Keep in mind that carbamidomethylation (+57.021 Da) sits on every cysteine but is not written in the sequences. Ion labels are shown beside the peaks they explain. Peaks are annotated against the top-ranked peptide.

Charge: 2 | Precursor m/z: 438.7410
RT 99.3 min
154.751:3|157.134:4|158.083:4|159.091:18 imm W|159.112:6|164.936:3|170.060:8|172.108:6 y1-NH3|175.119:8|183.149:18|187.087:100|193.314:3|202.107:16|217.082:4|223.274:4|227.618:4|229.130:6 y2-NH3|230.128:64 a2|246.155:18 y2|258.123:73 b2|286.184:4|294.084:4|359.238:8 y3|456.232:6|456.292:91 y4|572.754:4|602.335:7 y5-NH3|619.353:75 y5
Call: AWYPLGR[Methyl] (confidence 80%); something else (confidence 20%)
Measured neutral mass: 875.467 Da

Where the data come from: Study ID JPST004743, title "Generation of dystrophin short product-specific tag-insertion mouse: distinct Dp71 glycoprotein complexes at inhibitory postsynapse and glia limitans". Biological source: Mus musculus. Proteins were cut into peptides with trypsin. The instrument in this experiment was Q Exactive; ions were fragmented by HCD.